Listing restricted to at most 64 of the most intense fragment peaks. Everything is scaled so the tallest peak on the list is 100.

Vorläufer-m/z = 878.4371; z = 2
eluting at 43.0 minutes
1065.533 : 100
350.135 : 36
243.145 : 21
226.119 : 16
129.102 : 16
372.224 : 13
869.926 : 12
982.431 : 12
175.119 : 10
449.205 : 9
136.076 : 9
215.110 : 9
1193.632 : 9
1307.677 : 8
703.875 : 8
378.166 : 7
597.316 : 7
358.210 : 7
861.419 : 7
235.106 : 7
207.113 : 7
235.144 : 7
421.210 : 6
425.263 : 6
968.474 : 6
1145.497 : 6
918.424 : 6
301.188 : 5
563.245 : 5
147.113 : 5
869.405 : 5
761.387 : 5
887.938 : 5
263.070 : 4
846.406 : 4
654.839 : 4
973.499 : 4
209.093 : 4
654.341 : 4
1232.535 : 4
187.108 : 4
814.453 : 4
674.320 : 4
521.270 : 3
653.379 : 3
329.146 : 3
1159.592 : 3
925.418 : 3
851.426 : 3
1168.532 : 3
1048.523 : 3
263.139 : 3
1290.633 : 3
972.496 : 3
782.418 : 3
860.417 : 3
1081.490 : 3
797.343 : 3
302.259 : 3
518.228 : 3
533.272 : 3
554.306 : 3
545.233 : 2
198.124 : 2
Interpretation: SFDVNKPGEEVEHLR, almost certain, 99%
Mods: none; Elemental formula: C76H118N22O26; Theoretical neutral mass: 1754.8588 Da; Bond coverage: 11 of 14; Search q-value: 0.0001; Source protein: protein-synthesizing GTPase (EIF2S3, D8LMY1); Residues: 237-251; Organism: Ectocarpus siliculosus; Order not shown by the fragments: S1-F2, G8-E9, H13-L14
Ion assignments: 175.119 (y1), 207.113 (a2), 235.106 (b2), 243.145 (internal NK), 329.146 (internal DVN), 350.135 (b3), 421.210 (a4), 425.263 (y3), 449.205 (b4), 533.272 (y9++), 545.233 (b5-H2O), 554.306 (y4), 563.245 (b5), 597.316 (y10++), 653.379 (y5), 654.341 (y11++), 654.839 (y11++ isotope), 674.320 (b6-NH3), 703.875 (y12++), 761.387 (y13++), 782.418 (y6), 869.926 (p-NH3++), 968.474 (y8), 1065.533 (y9), 1193.632 (y10), 1307.677 (y11)

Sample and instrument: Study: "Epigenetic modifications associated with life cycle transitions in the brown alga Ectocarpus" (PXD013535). The sample was taken from Ectocarpus siliculosus. Sample details: strain: Ec32; material: histones from isolated nuclei; extract: acid-extracted histones, SDS-PAGE gel band, protease digest. Cleaved with trypsin. Acquisition: HCD on Q Exactive HF-X.